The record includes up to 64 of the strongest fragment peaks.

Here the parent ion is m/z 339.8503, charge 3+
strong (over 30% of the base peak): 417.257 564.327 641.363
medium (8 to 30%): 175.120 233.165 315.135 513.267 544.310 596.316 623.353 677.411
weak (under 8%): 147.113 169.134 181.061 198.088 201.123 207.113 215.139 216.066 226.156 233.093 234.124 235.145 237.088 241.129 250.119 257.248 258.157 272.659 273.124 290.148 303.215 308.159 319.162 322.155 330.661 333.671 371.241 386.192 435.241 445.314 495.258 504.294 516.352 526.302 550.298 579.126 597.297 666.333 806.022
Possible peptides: {"NYVPPKGDK": 0.98}
Mass error: -0.0 ppm | Share of listed intensity explained: 37% | Cleavages seen: 4 of 8 | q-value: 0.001 | Source protein: High mobility group protein B2 (Hmgb2, P30681) | Residues: 77-85
Ion assignments:
y1: 147.11
a2: 250.12
y5++: 272.66
y3: 319.16
int(PPKGD): 495.26
y5-H2O: 526.30
y5: 544.31
y6-H2O: 623.35
y6: 641.36

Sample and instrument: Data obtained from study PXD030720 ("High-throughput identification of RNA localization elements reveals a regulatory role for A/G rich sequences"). The sample derives from Mus musculus. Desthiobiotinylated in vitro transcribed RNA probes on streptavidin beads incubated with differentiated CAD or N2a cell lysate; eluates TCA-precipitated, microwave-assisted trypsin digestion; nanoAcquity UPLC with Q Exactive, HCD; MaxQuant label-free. The sample: material: RNA pull-down eluate from differentiated neuronal cell lysate; extract: desthiobiotinylated RNA affinity purification. Peptides were generated by digestion with trypsin. Instrument for these spectra: Q Exactive HF. Fragments with a clear isotope pattern were recalculated as singly charged ions.